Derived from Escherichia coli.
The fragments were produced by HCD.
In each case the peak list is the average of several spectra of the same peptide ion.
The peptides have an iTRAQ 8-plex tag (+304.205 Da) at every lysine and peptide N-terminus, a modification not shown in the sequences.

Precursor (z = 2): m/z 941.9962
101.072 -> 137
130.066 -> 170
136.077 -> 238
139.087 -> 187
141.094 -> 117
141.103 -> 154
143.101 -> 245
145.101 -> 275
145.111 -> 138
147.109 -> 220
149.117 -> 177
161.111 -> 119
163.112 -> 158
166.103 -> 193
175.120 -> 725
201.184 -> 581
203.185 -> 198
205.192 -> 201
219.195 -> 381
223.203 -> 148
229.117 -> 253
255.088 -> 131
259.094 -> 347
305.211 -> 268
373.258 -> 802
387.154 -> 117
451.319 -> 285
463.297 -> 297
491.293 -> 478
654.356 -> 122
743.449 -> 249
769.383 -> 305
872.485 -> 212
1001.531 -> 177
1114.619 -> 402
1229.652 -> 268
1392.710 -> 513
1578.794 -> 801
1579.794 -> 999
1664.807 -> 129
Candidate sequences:
- WYDLEEALADVVR (0.99)
PTMs: only the fixed ones
Chemical formula: C79[13C]7H131N20[15N]O26
Theoretical neutral mass: 1881.9779 Da
Matched intensity: 47%
Taxon: Escherichia coli
Fragment annotation: imm. Y = 136.077, y1 = 175.120, int. DL = 229.117, int. EE = 259.094, cleaved tag = 305.211, y3 = 373.258, a1 = 463.297, b1 = 491.293, b2 = 654.356, y7 = 743.449, b3 = 769.383, y8 = 872.485, y9 = 1001.531, y10 = 1114.619, y11 = 1229.652, y12 = 1392.710